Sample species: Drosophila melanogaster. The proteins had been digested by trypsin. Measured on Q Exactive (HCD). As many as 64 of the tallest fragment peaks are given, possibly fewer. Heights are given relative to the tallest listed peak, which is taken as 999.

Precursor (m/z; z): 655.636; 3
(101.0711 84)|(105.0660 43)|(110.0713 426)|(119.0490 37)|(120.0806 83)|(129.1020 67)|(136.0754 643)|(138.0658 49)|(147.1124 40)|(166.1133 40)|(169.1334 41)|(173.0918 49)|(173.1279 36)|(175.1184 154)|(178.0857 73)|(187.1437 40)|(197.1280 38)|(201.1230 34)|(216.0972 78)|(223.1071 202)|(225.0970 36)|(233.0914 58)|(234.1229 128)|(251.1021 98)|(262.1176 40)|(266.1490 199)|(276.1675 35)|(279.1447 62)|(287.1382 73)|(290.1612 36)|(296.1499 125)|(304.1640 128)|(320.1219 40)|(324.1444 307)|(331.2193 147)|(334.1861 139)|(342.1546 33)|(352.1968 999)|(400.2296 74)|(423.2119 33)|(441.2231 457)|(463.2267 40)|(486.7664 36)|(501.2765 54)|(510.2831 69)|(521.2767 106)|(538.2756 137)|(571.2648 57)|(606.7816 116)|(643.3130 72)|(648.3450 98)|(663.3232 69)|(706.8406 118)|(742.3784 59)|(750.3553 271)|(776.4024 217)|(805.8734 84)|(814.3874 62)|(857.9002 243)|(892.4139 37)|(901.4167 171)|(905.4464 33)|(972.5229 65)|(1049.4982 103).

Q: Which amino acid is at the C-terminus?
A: Residue: arginine (R).

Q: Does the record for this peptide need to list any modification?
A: No.

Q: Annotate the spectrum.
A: 175.1184: y1 +R, 331.2193: y2 +R, 166.1133: y2++, 463.2267: y8++, 571.2648: y10++ +SE, 606.7816: y11++ +A, 663.3232: y12++ +L, 706.8406: y13++ +S, 750.3553: y14++ +S, 814.3874: y15++ +Q, 857.9002: y16++ +S, 901.4167: y17++ +S, 251.1021: b2 +YS, 805.8734: y15-NH3++, 892.4139: y17-H2O++, 233.0914: b2-H2O, 320.1219: b3-H2O, 223.1071: a2, 101.0711: imm(Q), 120.0806: imm(F), 136.0754: imm(Y)

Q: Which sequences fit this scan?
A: YSSQSSLASEASSSFDRR (near certain)

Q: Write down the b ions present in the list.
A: b2.

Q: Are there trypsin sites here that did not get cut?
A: After R17; 1 in total.